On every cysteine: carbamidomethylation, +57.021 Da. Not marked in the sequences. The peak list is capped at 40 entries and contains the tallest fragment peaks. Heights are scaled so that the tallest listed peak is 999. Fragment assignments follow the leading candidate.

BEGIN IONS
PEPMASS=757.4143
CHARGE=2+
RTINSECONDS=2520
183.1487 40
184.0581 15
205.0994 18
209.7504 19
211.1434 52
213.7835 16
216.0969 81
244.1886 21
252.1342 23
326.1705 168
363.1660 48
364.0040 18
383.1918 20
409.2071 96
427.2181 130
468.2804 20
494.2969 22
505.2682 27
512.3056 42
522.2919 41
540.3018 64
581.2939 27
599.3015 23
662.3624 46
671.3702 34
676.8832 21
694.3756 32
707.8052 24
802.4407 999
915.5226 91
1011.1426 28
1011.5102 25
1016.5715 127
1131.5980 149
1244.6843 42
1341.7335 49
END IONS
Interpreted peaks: 505.2682 (y5); 802.4407 (y8 +PSI); 915.5226 (y9 +I); 1016.5715 (y10 +T); 1131.5980 (y11 +D); 1244.6843 (y12 +L); 1341.7335 (y13 +P); 671.3702 (y13++); 599.3015 (b6); 662.3624 (y13-H2O++); 252.1342 (b3-H2O); 581.2939 (b6-H2O); 694.3756 (b7-H2O); 183.1487 (internal-PL-CO); 211.1434 (internal-PL); 326.1705 (internal-PLD); 427.2181 (internal-TPLD); 540.3018 (internal-PLDTI)
Candidate sequences:
* ATPLDTIPSIASTAR (0.99)
PTMs: none; Molecular formula: C65H112N18O23; Calculated monoisotopic mass: 1512.8148 Da; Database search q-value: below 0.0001; Species: Chaetomium thermophilum; Neutral mass: 1512.814 Da

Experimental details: Taxonomy: Thermochaetoides thermophila. Mitochondrial complex I was purified from the thermophilic fungus Chaetomium thermophilum for a cryo-EM structure study. A single proteomic run checks the protein composition of the purified complex. Recorded for this sample: material: purified mitochondrial complex I. enzyme=trypsin. Acquisition details: instrument Orbitrap Fusion Lumos, fragmentation HCD.